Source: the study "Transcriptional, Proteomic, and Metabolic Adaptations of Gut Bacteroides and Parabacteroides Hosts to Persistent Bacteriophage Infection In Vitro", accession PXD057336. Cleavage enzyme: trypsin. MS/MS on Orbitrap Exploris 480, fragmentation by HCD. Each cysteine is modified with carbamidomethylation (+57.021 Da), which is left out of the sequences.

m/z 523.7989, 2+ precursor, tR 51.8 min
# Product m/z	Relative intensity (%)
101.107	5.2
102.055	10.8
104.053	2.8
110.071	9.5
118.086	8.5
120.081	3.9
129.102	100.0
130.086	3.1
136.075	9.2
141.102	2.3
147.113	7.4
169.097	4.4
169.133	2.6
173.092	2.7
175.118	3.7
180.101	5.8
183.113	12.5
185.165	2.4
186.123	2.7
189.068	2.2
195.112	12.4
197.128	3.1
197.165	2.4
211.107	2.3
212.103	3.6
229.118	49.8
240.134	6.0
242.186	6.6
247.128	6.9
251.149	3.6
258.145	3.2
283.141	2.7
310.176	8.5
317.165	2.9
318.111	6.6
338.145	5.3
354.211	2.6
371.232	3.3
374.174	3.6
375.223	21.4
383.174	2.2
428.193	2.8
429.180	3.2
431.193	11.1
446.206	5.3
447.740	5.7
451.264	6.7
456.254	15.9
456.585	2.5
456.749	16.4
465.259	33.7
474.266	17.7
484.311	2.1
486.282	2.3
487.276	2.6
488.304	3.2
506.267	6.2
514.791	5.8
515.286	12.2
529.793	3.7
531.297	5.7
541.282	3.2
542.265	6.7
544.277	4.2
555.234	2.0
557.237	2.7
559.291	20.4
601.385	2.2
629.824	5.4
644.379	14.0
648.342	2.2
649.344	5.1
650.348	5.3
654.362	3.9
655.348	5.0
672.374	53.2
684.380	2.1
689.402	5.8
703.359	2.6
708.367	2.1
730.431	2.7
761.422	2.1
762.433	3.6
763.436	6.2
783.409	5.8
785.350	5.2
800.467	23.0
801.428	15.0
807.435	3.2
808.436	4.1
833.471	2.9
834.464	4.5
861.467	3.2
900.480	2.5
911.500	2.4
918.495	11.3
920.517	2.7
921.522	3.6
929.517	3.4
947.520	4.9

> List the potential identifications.
1. KGMELIKEV [0.99]

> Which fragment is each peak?
101.107 -> a1 | 102.055 -> Imm-E | 104.053 -> Imm-M | 118.086 -> y1 | 169.097 -> b2-NH3 | 186.123 -> b2 | 189.068 -> internal-GM | 229.118 -> y2-H2O | 240.134 -> internal-KE-H2O | 242.186 -> internal-IK | 247.128 -> y2 | 258.145 -> internal-KE | 317.165 -> b3 | 318.111 -> internal-GME | 374.174 -> internal-MEL | 375.223 -> y3 | 428.193 -> b4-H2O | 429.180 -> b4-NH3 | 431.193 -> internal-GMEL | 446.206 -> b4 | 456.254 -> b8-H2O²⁺ | 456.749 -> b8-NH3²⁺ | 465.259 -> b8²⁺ | 484.311 -> internal-ELIK | 488.304 -> y4 | 514.791 -> precursor-H2O²⁺ | 515.286 -> precursor-NH3²⁺ | 531.297 -> a5 | 541.282 -> b5-H2O | 542.265 -> b5-NH3 | 559.291 -> b5 | 601.385 -> y5 | 644.379 -> a6 | 654.362 -> b6-H2O | 655.348 -> b6-NH3 | 672.374 -> b6 | 730.431 -> y6 | 800.467 -> b7 | 861.467 -> y7 | 900.480 -> y8-H2O | 911.500 -> b8-H2O | 918.495 -> y8 | 929.517 -> b8

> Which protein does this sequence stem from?
2-oxoglutarate ferredoxin oxidoreductase subunit gamma (DWZ95_07185, A0A415NC45, Bacteroides intestinalis), residues 172 to 180; number of other genes with the same peptide: 2.

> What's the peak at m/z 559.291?
The peak at m/z 559.291 is the ion b5, which here means the first 5 residues (KGMEL), charge 1+.